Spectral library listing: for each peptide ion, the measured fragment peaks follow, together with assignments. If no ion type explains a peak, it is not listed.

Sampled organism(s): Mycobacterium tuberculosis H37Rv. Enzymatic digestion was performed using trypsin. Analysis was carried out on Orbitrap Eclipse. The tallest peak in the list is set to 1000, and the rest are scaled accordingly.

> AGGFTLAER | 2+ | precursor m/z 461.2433
120.081; 539 "immonium F"
129.066; 146 "b2"
158.093; 48 "a3"
173.093; 43 "int(AE-CO)"
175.119; 321 "y1"
177.103; 191 "int(GF-CO)"
186.088; 121 "b3"
187.145; 78 "int(TL-CO)"
197.129; 29 "int(TL-H2O)"
201.087; 51 "int(AE)"
205.098; 25 "int(GF)"
215.140; 49 "int(TL)"
221.130; 34 "int(FT-CO)"
231.114; 47 "int(FT-H2O)"
249.124; 43 "int(FT)"
287.138; 40 "y2-NH3"
288.135; 71 "int(GFT-H2O)"
304.162; 70 "y2"
306.148; 43 "int(GFT)"
358.174; 63 "y3-NH3"
359.699; 63 "y6-H2O^2+"
363.167; 30 "int(GGFT)"
375.200; 446 "y3"
388.209; 77 "y7-H2O^2+"
416.193; 25 "b5-H2O"
416.720; 50 "y8-H2O^2+"
471.256; 27 "y4-NH3"
488.284; 538 "y4"
571.323; 40 "y5-H2O"
572.310; 29 "y5-NH3"
589.331; 1000 "y5"
718.395; 28 "y6-H2O"
736.398; 177 "y6"
775.410; 34 "y7-H2O"
793.421; 270 "y7"
832.430; 34 "y8-H2O"
850.440; 331 "y8"
Match probability: 99%